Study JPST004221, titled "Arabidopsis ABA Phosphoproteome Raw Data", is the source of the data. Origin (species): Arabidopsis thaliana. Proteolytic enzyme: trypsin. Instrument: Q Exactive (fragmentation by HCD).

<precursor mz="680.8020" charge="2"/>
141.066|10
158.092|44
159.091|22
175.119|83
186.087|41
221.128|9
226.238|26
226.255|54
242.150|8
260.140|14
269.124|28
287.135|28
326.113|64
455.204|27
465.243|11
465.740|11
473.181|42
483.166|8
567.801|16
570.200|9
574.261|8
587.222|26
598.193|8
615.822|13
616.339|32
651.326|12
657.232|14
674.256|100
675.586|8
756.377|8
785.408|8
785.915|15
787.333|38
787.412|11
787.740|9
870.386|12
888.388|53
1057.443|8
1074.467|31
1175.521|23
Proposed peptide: NATWTLSNFC(+47.98)R - 0.90
PTMs: trioxidation on C10
Calculated mass: 1359.5877 Da
Error: +1.2 ppm
Explained intensity: 70%
Cleavages seen: 9 of 10
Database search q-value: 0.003
Ions assigned:
175.119,y1
326.113,y2
473.181,y3
587.222,y4
674.256,y5
787.333,y6
888.388,y7
1074.467,y8
1175.521,y9
186.087,b2
287.135,b3
574.261,b5
570.200,y4-NH3
657.232,y5-NH3
1057.443,y8-NH3
269.124,b3-H2O
455.204,b4-H2O
158.092,a2
159.091,W immonium